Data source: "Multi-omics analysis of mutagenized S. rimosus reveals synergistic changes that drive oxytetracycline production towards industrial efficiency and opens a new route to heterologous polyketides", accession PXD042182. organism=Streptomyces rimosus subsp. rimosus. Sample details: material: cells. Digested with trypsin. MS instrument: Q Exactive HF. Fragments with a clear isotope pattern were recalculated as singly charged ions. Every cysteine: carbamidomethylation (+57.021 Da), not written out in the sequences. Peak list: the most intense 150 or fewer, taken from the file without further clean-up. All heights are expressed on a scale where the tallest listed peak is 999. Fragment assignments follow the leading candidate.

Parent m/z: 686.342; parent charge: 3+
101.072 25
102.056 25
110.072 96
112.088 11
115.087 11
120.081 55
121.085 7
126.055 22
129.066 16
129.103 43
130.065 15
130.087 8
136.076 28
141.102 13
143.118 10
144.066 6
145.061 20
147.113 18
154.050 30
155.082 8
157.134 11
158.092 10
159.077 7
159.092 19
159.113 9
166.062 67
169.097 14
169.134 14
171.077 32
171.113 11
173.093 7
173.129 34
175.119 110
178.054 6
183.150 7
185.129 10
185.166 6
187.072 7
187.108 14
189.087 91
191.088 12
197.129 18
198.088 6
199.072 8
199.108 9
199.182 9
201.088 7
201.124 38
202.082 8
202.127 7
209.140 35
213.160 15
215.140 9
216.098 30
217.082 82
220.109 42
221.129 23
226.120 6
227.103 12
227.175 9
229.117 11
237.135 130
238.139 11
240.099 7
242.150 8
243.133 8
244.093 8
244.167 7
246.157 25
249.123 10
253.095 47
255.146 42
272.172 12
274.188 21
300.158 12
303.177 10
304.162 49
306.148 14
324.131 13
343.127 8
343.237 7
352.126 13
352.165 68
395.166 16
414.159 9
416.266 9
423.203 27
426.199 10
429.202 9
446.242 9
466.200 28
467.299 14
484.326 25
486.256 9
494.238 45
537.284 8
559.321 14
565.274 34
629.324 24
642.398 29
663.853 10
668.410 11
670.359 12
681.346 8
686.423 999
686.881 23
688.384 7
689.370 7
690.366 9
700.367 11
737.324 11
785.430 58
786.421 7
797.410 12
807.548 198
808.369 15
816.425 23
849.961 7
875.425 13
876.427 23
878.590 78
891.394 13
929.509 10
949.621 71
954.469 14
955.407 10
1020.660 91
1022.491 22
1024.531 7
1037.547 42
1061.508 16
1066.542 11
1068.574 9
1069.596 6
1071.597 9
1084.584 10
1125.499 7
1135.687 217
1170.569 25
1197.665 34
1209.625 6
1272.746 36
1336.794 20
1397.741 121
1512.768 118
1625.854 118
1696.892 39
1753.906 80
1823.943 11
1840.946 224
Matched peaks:
102.056	Imm-E
112.088	Imm-R-NH3
158.092	y1-NH3
175.119	y1
189.087	a2
198.088	int SGA-H2O
199.072	b2-H2O
216.098	int SGA
217.082	b2
242.150	int GAL
300.158	int ALD
304.162	y2
343.127	b4-H2O
414.159	b5-H2O
429.202	int LDAE
629.324	y5
663.853	y11++
690.366	y12-H2O++
785.430	y6
954.469	y8-NH3
1084.584	y9
1197.665	y10
1397.741	y12
1512.768	y13
1625.854	y14
1696.892	y15
1753.906	y16
1840.946	y17
Proposed sequence: SESGALDAELLADRPVEER (confidence 0.99)
Modified residues: none | Formula: C85H141N25O34 | Calculated mass: 2056.0073 Da | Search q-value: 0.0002 | From protein: Molecular chaperone Hsp90 (SRIMR7_16025, A0ABY3Z5E6) | Protein positions: 272-290 | Species: Streptomyces rimosus | Observed mass: 2056.004 Da | Residues whose order the peaks leave open: S1-E2, L11-D13, P15-E17